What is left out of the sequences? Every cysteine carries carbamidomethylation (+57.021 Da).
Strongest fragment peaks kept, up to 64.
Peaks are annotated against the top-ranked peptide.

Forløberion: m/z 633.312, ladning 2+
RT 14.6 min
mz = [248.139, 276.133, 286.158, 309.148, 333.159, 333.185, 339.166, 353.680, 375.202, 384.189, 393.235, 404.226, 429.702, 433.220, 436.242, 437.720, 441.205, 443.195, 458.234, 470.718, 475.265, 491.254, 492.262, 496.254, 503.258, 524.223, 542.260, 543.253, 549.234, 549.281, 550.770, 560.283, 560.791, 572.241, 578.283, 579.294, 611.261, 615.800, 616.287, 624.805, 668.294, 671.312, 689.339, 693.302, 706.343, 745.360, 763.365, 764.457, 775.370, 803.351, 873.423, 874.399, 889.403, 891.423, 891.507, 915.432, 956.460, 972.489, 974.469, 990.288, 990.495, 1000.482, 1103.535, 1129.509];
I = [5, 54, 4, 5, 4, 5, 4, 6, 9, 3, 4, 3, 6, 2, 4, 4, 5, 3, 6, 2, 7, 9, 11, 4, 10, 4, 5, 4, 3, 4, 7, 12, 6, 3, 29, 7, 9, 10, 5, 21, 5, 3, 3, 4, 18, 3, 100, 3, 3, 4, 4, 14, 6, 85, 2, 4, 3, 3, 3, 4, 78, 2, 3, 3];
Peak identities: 248.139 -> a2; 276.133 -> b2; 333.185 -> y3; 353.680 -> y7²⁺; 375.202 -> b3; 475.265 -> a4; 491.254 -> y5; 503.258 -> b4; 543.253 -> b5-NH3; 550.770 -> y11-H2O²⁺; 560.283 -> b5; 578.283 -> y6; 624.805 -> precursor-NH3²⁺; 671.312 -> b6-NH3; 706.343 -> y7; 745.360 -> y8-H2O; 763.365 -> y8; 775.370 -> b7; 874.399 -> y9-NH3; 891.423 -> y9; 915.432 -> b9-H2O; 972.489 -> y10-H2O; 990.495 -> y10
Top candidate: FQVQGQSGTSAR
How sure: 0.99
Explained intensity: 73% | Backbone bonds with an ion: 7 of 11 | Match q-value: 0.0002 | Protein: Head-to-tail stopper (16, Q9B0A5) | Species: Mycobacterium phage | Precursor neutral mass: 1264.609 Da

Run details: This one is from Mycobacterium phage Bxb1. Recorded for this sample: material: purified phage particles; extract: SDS lysate, S-trap tryptic digest. Proteolysis: trypsin. Instrument = timsTOF Pro 2.